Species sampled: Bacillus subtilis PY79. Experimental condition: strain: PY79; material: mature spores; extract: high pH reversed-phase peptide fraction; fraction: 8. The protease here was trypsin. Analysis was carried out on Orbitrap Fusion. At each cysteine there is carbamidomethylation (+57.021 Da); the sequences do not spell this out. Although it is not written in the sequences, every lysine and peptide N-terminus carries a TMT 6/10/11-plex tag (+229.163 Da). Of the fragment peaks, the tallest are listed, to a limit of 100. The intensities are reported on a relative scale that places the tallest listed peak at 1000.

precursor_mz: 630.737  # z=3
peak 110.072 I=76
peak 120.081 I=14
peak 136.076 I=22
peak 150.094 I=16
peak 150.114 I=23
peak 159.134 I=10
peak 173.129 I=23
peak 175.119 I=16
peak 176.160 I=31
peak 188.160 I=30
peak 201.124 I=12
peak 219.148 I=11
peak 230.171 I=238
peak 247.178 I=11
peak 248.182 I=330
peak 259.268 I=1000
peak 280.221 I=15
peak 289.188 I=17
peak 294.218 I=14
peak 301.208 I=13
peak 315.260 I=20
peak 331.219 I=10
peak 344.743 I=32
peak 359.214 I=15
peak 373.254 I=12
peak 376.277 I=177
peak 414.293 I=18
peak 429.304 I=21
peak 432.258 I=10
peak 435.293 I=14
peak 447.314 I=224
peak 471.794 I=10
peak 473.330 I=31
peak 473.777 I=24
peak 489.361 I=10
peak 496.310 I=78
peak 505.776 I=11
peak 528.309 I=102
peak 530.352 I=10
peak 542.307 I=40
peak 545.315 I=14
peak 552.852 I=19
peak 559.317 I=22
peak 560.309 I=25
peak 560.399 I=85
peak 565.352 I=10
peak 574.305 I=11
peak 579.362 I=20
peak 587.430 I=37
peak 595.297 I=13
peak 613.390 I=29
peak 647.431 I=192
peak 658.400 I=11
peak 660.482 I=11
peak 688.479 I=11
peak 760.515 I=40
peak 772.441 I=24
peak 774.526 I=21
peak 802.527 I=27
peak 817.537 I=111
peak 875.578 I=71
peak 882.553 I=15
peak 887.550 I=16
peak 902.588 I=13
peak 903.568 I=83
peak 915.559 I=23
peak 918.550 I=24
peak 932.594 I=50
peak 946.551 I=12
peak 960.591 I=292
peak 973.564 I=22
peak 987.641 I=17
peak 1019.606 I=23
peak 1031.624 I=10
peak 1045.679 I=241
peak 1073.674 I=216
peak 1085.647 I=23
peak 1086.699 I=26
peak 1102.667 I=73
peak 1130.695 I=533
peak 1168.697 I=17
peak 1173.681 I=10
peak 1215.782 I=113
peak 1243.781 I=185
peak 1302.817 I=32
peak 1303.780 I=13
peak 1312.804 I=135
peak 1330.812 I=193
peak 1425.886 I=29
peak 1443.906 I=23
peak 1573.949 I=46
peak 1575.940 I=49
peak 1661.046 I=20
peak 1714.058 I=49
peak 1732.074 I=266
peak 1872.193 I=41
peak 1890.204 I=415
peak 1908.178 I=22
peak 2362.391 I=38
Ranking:
1. KTGGTGLGLSIAK - 0.99
Modified residues: only the fixed ones
Explained intensity: 56%
Bond coverage: 12 of 12
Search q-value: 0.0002
Protein match: Sensor histidine kinase YkoH (ykoH, O34638)
Measured neutral mass: 1889.189 Da
Explained peaks: 230.171: tag ion | 294.218: b1++ | 344.743: b2++ | 373.254: b3++ | 376.277: y1 | 429.304: y2-H2O | 447.314: y2 | 471.794: b6-H2O++ | 560.399: y3 | 587.430: b1 | 613.390: b9-H2O++ | 647.431: y4 | 660.482: a2 | 688.479: b2 | 760.515: y5 | 774.526: a4 | 802.527: b4 | 817.537: y6 | 875.578: a5 | 903.568: b5 | 932.594: a6 | 960.591: b6 | 987.641: y8 | 1045.679: a7 | 1073.674: b7 | 1130.695: b8 | 1215.782: a9 | 1243.781: b9 | 1302.817: a10 | 1303.780: y12 | 1312.804: b10-H2O | 1330.812: b10 | 1425.886: b11-H2O | 1443.906: b11 | 1890.204: prec